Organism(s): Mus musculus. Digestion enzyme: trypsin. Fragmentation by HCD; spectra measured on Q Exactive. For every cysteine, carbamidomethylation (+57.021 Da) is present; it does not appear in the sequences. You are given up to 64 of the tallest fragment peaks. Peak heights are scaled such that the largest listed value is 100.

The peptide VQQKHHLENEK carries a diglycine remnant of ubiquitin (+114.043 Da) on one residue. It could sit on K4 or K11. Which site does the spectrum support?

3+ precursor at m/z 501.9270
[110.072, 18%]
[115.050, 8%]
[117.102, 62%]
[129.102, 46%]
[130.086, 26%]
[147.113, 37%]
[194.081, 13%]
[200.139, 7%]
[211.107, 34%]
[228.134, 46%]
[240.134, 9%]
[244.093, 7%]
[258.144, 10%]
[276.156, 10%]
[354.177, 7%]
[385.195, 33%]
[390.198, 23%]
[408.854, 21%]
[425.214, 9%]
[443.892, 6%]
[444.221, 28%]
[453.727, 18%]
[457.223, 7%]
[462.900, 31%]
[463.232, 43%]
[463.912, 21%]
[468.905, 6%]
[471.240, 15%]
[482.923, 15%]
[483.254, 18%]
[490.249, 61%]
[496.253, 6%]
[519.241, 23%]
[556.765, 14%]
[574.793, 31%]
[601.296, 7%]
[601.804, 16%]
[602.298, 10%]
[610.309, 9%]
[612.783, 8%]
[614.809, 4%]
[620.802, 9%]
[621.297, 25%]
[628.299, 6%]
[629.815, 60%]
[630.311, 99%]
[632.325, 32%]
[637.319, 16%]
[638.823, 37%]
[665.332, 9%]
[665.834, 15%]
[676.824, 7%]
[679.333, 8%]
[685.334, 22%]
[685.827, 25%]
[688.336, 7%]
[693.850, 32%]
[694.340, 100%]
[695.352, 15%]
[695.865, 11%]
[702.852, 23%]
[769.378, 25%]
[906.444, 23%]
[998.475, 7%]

Position of the modification: K4. Written out: VQQK(gg)HHLENEK. Judged by y1 at 147.113, y6(2+) at 385.195 and y5 at 632.325, the fit is to K4 and not to K11.

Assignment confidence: almost certain
Explained peaks:
  147.113 y1
  276.156 y2
  390.198 y3
  519.241 y4
  632.325 y5
  769.378 y6
  385.195 y6(2+)
  906.444 y7
  453.727 y7(2+)
  574.793 y8(2+)
  638.823 y9(2+)
  702.852 y10(2+)
  468.905 y10(3+)
  228.134 b2
  614.809 b9(2+)
  679.333 b10(2+)
  129.102 y1-18
  130.086 y1-17
  258.144 y2-18
  629.815 y9-18(2+)
  630.311 y9-17(2+)
  693.850 y10-18(2+)
  694.340 y10-17(2+)
  211.107 b2-17
  200.139 a2
  496.253 precursor-17(3+)
  244.093 int EN
  110.072 imm H